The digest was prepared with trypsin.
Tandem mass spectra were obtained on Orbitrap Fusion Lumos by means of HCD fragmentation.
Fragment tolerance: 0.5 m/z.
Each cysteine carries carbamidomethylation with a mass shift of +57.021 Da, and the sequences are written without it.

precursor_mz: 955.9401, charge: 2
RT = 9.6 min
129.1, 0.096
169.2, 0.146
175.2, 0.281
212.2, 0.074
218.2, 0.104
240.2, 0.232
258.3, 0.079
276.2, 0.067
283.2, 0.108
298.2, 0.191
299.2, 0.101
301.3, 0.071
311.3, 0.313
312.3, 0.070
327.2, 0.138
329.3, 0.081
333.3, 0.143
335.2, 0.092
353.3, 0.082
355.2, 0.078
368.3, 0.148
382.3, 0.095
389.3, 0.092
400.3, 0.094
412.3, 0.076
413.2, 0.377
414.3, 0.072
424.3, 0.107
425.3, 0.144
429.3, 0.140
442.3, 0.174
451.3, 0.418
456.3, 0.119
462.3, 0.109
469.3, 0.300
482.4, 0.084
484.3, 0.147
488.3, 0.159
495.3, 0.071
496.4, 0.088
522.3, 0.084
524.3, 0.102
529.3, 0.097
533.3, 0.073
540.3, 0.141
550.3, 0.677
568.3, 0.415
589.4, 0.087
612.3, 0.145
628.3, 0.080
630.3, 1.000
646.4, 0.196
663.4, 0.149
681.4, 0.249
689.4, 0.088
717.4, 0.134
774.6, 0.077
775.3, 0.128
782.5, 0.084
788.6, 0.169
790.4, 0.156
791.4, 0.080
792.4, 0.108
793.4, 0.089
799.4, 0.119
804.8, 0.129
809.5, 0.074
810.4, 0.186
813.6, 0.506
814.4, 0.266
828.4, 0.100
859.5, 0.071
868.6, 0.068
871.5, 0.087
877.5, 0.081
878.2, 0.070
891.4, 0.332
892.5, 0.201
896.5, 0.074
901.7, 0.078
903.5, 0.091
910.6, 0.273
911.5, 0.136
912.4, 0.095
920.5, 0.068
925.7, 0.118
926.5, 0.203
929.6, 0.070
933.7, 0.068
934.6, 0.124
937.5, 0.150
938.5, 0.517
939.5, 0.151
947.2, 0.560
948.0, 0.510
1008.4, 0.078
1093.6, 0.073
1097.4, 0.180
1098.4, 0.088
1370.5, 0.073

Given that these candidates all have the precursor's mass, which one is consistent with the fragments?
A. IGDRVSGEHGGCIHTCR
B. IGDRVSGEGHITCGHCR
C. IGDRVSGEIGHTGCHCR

The peptide is IGDRVSGEGHITCGHCR (B). Matching b and y ions: 13 for A, 16 for B and 12 for C.

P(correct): 99%
Fragment annotation:
m/z 175.2: y1
m/z 258.3: a3
m/z 335.2: y2
m/z 424.3: b4-H2O
m/z 425.3: b4-NH3
m/z 442.3: b4
m/z 524.3: b5-NH3
m/z 529.3: y4
m/z 628.3: b6
m/z 689.4: y5
m/z 790.4: y6
m/z 791.4: y6 isotope
m/z 813.6: y14^2
m/z 871.5: b9
m/z 903.5: y7
m/z 947.2: precursor-H2O^2
m/z 1008.4: b10
m/z 1093.6: a11
m/z 1097.4: y9
m/z 1098.4: y9 isotope
m/z 1370.5: y12